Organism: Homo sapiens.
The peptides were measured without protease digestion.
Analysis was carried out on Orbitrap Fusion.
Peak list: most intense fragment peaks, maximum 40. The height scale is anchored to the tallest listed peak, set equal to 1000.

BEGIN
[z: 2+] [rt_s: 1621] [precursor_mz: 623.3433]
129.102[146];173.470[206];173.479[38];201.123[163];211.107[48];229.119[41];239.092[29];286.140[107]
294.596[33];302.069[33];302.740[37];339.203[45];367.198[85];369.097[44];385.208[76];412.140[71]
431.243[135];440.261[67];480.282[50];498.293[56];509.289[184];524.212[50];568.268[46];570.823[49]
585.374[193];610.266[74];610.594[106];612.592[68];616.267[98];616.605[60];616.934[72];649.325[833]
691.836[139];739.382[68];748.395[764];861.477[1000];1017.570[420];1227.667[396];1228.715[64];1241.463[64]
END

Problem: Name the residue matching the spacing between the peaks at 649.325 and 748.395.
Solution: A residue mass of 99.068, that of valine (V), matches the observed gap of 99.070.

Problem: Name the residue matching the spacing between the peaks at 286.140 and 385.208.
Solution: The peaks are 99.068 apart, matching valine (V) with residue mass 99.068.

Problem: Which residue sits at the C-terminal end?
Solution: The residue is serine (S).

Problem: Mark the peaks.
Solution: y6 = 649.325, y7 +V = 748.395, y8 +L = 861.477, y8++ = 431.243, y10 +GV = 1017.570, y10++ = 509.289, b2 +EV = 229.119, b3 +G = 286.140, b4 +V = 385.208, b5 +L = 498.293, b11++ = 570.823, b2-H2O = 211.107, b4-H2O = 367.198, b5-H2O = 480.282, a2 = 201.123

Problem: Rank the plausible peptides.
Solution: EVGVLVGKDRSS 0.99